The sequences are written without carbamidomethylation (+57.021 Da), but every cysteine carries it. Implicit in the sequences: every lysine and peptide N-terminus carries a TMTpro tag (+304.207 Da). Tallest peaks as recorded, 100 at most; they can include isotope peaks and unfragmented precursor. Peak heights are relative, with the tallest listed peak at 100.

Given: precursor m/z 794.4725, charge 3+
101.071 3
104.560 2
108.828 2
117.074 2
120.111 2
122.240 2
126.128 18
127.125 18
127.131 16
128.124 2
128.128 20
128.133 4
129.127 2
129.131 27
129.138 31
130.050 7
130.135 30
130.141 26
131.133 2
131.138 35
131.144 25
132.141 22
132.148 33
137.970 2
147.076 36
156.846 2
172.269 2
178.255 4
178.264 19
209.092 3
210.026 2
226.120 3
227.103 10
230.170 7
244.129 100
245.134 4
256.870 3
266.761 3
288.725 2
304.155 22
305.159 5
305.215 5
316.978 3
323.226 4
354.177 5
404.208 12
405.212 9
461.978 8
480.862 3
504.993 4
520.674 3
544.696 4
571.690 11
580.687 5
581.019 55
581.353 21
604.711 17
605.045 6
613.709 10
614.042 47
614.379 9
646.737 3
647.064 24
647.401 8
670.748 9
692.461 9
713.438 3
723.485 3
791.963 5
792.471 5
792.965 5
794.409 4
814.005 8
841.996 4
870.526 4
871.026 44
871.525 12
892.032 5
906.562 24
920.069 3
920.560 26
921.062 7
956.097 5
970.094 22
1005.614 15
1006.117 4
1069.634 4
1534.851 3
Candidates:
1) KVKDENNVVAQPQ (prob. 0.99)
Mods: only the fixed ones; Elemental formula: C86[13C]21H180N22[15N]6O31; Calculated mass: 2380.3896 Da; Precursor mass error: +2.5 ppm; Bonds covered: 8 of 12; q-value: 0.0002; Species: Mus musculus; Measured neutral mass: 2380.396 Da; Stretches of unproven order: K1-D4, E5-N6
Labelled peaks:
* 147.076 = y1
* 244.129 = y2
* 692.461 = b4++
* 814.005 = b6++
* 871.026 = b7++
* 920.560 = b8++
* 970.094 = b9++
* 1005.614 = b10++
* 1069.634 = b11++
* 226.120 = y2-H2O
* 227.103 = y2-NH3
* 354.177 = y3-H2O
* 647.401 = internal VKD
* 101.071 = imm Q
* 305.215 = intact tag
* 126.128 = reporter
* 127.125 = reporter
* 127.131 = reporter
* 128.124 = reporter
* 128.128 = reporter
* 128.133 = reporter
* 129.127 = reporter
* 129.131 = reporter
* 129.138 = reporter
* 130.135 = reporter
* 130.141 = reporter
* 131.133 = reporter
* 131.138 = reporter
* 131.144 = reporter
* 132.141 = reporter
* 132.148 = reporter
* 245.134 = y2 isotope
* 871.525 = b7++ isotope
* 921.062 = b8++ isotope
* 1006.117 = b10++ isotope

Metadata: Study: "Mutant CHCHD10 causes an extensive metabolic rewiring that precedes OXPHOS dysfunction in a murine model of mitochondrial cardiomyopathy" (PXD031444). The sample analysed here came from Mus musculus. Recorded for this sample: material: heart. Digestion was done with trypsin. Peptides were fragmented with HCD and the spectra were recorded on Orbitrap Fusion Lumos.